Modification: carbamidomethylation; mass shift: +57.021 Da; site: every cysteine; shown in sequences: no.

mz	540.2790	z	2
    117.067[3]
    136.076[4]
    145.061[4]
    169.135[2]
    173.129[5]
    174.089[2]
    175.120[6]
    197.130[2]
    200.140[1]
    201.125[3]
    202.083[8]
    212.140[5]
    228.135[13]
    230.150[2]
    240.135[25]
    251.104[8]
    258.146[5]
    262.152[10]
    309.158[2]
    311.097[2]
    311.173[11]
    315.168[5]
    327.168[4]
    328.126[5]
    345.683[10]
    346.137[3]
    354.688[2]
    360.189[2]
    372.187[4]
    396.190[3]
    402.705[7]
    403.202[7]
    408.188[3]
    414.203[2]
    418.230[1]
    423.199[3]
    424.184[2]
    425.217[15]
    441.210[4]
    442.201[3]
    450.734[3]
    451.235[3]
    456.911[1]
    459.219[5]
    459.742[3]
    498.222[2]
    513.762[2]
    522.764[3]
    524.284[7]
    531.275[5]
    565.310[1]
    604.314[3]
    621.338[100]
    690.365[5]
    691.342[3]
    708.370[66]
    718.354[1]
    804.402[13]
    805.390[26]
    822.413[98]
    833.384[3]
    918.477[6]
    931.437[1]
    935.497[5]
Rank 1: GSINSPVYSR
Confidence: firm
Mods: none; Chemical formula: C46H74N14O16; Monoisotopic mass: 1078.5407 Da; Precursor error: +2.5 ppm; Explained intensity: 90%; Bond coverage: 8 of 9; Source protein: Actin-binding LIM protein 1 (ABLIM1, O14639); Residues: 454-463; Species: Homo sapiens; Neutral mass: 1078.543 Da; Order taken from the database: G1-S2
Peak labels:
- a2, 117.067
- immonium Y, 136.076
- b2, 145.061
- internal-PV-CO, 169.135
- internal-SI-CO, 173.129
- internal-NS-CO, 174.089
- y1, 175.120
- internal-PV, 197.130
- internal-IN-CO, 200.140
- internal-SI, 201.125
- internal-NS, 202.083
- internal-IN, 228.135
- a3, 230.150
- b3-H2O, 240.135
- internal-YS, 251.104
- b3, 258.146
- y2, 262.152
- y5²⁺, 311.173
- internal-SIN, 315.168
- y6-H2O²⁺, 345.683
- y6²⁺, 354.688
- b4, 372.187
- y7-H2O²⁺, 402.705
- y7-NH3²⁺, 403.202
- y3-NH3, 408.188
- y3, 425.217
- b5-H2O, 441.210
- b5, 459.219
- y8-NH3²⁺, 459.742
- y4, 524.284
- p-H2O²⁺, 531.275
- y5-NH3, 604.314
- y5, 621.338
- y6-H2O, 690.365
- y6-NH3, 691.342
- y6, 708.370
- y7-H2O, 804.402
- y7-NH3, 805.390
- y7, 822.413
- y8-NH3, 918.477
- y8, 935.497

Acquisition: The sample was obtained from Homo sapiens. Fragmented by HCD.